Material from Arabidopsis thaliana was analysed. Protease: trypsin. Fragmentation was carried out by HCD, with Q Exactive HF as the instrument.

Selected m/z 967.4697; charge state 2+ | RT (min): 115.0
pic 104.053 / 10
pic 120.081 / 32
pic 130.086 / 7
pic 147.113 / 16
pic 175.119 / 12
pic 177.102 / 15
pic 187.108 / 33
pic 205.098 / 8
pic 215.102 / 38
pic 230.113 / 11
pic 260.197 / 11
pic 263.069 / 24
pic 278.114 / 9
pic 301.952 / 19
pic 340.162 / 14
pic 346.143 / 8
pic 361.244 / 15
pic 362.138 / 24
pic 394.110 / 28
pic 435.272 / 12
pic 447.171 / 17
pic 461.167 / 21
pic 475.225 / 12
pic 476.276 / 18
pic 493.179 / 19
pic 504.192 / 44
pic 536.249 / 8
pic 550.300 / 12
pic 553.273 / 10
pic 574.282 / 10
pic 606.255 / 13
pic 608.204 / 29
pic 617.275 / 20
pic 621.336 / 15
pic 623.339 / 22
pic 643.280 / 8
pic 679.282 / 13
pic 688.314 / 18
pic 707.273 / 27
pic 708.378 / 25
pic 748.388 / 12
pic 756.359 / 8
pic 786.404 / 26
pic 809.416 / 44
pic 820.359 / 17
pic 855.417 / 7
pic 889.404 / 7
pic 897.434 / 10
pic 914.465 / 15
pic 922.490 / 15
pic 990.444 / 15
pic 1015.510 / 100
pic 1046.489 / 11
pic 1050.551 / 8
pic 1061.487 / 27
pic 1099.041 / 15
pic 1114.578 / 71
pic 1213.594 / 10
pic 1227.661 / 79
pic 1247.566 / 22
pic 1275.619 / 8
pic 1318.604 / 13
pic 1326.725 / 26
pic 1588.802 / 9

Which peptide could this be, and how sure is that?
DVMDM(+15.99)VLVTQYFDTLK
Posterior probability: 99%
Also possible: none

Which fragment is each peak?
y(1)+	147.113
y(2)+	260.197
y(3)+	361.244
y(4)+	476.276
y(5)+	623.339
y(6)+	786.404
y(7)+	914.465
y(8)+	1015.510
y(9)+	1114.578
y(10)+	1227.661
y(11)+	1326.725
y(13)+	1588.802
b(2)+	215.102
b(3)+	346.143
b(4)+	461.167
b(5)+	608.204
b(6)+	707.273
b(7)+	820.359
y(1)-NH3+	130.086
y(7)-NH3+	897.434
b(7)-CH4SO+	756.359
a(2)+	187.108
a(6)+	679.282
internal TQ	230.113
internal DM(+15.99)	263.069
internal DM(+15.99)V	362.138
internal MDM(+15.99)	394.110
internal DM(+15.99)VL	475.225
internal VMDM(+15.99)	493.179
imm M	104.053
imm F	120.081